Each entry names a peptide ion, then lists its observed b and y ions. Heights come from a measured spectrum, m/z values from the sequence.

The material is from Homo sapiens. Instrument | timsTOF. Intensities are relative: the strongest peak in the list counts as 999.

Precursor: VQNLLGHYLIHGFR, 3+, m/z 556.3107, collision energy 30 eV
(228.134 m/z, 573) <b2>
(315.180 m/z, 544) <y5^2+>
(342.177 m/z, 404) <b3>
(379.209 m/z, 735) <y3>
(453.253 m/z, 438) <y7^2+>
(455.261 m/z, 382) <b4>
(516.268 m/z, 802) <y4>
(521.783 m/z, 533) <y8^2+>
(550.293 m/z, 971) <y9^2+>
(568.345 m/z, 146) <b5>
(606.835 m/z, 999) <y10^2+>
(625.367 m/z, 51) <b6>
(629.352 m/z, 370) <y5>
(663.378 m/z, 399) <y11^2+>
(720.399 m/z, 522) <y12^2+>
(742.436 m/z, 662) <y6>
(762.426 m/z, 152) <b7>
(784.428 m/z, 303) <y13^2+>
(905.499 m/z, 314) <y7>
(925.489 m/z, 309) <b8>
(1038.573 m/z, 303) <b9>
(1042.558 m/z, 359) <y8>
(1099.580 m/z, 320) <y9>
(1212.664 m/z, 180) <y10>

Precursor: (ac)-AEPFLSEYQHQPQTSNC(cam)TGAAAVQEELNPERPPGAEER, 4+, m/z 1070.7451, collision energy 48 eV
(243.098 m/z, 833) <b2>
(340.150 m/z, 531) <b3>
(487.219 m/z, 749) <b4>
(600.303 m/z, 843) <b5>
(687.335 m/z, 260) <b6>
(755.368 m/z, 853) <y7>
(811.892 m/z, 780) <y14^2+>
(979.441 m/z, 697) <b8>
(1030.444 m/z, 999) <b17^2+>
(1032.011 m/z, 968) <y19^2+>
(1060.522 m/z, 354) <y20^2+>
(1244.558 m/z, 645) <b10>

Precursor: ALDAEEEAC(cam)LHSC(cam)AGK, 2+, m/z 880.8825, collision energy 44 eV
(275.171 m/z, 258) <y3>
(300.155 m/z, 327) <b3>
(371.193 m/z, 509) <b4>
(435.202 m/z, 578) <y4>
(500.235 m/z, 710) <b5>
(522.234 m/z, 999) <y5>
(629.278 m/z, 521) <b6>
(659.293 m/z, 320) <y6>
(772.377 m/z, 170) <y7>
(829.357 m/z, 270) <b8>
(932.408 m/z, 521) <y8>
(989.388 m/z, 396) <b9>
(1003.445 m/z, 364) <y9>
(1132.487 m/z, 371) <y10>
(1261.530 m/z, 597) <y11>
(1326.563 m/z, 170) <b12>
(1390.573 m/z, 138) <y12>
(1461.610 m/z, 302) <y13>
(1557.631 m/z, 207) <b14>

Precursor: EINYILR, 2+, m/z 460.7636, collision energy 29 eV
(288.203 m/z, 695) <y2>
(401.287 m/z, 853) <y3>
(520.240 m/z, 999) <b4>
(564.350 m/z, 938) <y4>
(678.393 m/z, 865) <y5>
(791.477 m/z, 938) <y6>

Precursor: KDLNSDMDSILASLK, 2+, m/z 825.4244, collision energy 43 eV
(260.197 m/z, 999) <y2>
(347.229 m/z, 583) <y3>
(357.213 m/z, 875) <b3>
(418.266 m/z, 407) <y4>
(531.350 m/z, 919) <y5>
(673.315 m/z, 557) <b6>
(731.466 m/z, 256) <y7>
(804.356 m/z, 248) <b7>
(846.493 m/z, 513) <y8>
(977.534 m/z, 256) <y9>
(1006.415 m/z, 256) <b9>
(1092.561 m/z, 557) <y10>
(1119.499 m/z, 212) <b10>
(1179.593 m/z, 389) <y11>
(1232.583 m/z, 707) <b11>
(1293.635 m/z, 195) <y12>
(1390.652 m/z, 195) <b13>
(1521.746 m/z, 97) <y14>

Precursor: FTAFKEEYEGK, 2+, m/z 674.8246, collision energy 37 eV
(333.177 m/z, 336) <y3>
(496.240 m/z, 432) <y4>
(754.325 m/z, 999) <y6>
(853.409 m/z, 314) <b7>
(882.420 m/z, 331) <y7>
(1029.489 m/z, 266) <y8>
(1100.526 m/z, 209) <y9>

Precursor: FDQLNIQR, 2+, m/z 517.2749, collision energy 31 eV
(263.103 m/z, 143) <b2>
(303.178 m/z, 118) <y2>
(391.161 m/z, 127) <b3>
(416.262 m/z, 82) <y3>
(504.245 m/z, 181) <b4>
(530.305 m/z, 736) <y4>
(618.288 m/z, 72) <b5>
(643.389 m/z, 999) <y5>
(771.447 m/z, 367) <y6>
(886.474 m/z, 308) <y7>

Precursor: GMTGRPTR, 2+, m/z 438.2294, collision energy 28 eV
(373.219 m/z, 758) <y3>
(503.239 m/z, 916) <b5>
(529.320 m/z, 824) <y4>
(586.342 m/z, 999) <y5>
(600.292 m/z, 708) <b6>
(687.390 m/z, 666) <y6>
(701.340 m/z, 508) <b7>

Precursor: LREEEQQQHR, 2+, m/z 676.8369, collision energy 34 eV
(399.235 m/z, 810) <b3>
(440.236 m/z, 792) <y3>
(568.295 m/z, 999) <y4>
(1041.496 m/z, 702) <b8>
(1083.481 m/z, 216) <y8>

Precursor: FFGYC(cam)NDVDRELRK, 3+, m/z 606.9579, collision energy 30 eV
(295.144 m/z, 503) <b2>
(352.166 m/z, 405) <b3>
(458.272 m/z, 992) <y7^2+>
(652.822 m/z, 454) <y10^2+>
(734.354 m/z, 978) <y11^2+>
(762.865 m/z, 999) <y12^2+>
(816.469 m/z, 370) <y6>
(836.399 m/z, 971) <y13^2+>
(836.880 m/z, 650) <b13^2+>
(915.537 m/z, 482) <y7>

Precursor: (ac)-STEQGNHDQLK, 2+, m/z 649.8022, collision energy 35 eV
(260.197 m/z, 560) <y2>
(388.255 m/z, 905) <y3>
(503.282 m/z, 999) <y4>
(796.322 m/z, 395) <b7>
(911.349 m/z, 604) <b8>
(1039.408 m/z, 934) <b9>
(1152.492 m/z, 388) <b10>

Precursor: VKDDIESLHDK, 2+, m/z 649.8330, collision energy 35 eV
(262.140 m/z, 220) <y2>
(343.198 m/z, 457) <b3>
(399.199 m/z, 414) <y3>
(458.225 m/z, 876) <b4>
(512.283 m/z, 419) <y4>
(571.309 m/z, 215) <b5>
(599.315 m/z, 569) <y5>
(700.351 m/z, 311) <b6>
(728.357 m/z, 897) <y6>
(787.383 m/z, 398) <b7>
(841.441 m/z, 999) <y7>
(900.467 m/z, 295) <b8>
(956.468 m/z, 258) <y8>
(1037.526 m/z, 376) <b9>
(1071.495 m/z, 419) <y9>
(1152.553 m/z, 306) <b10>
(1199.590 m/z, 660) <y10>

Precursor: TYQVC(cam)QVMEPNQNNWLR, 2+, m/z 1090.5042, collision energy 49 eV
(474.282 m/z, 877) <y3>
(492.245 m/z, 744) <b4>
(588.325 m/z, 530) <y4>
(780.335 m/z, 612) <b6>
(879.403 m/z, 999) <b7>
(1041.522 m/z, 326) <y8>
(1170.565 m/z, 92) <y9>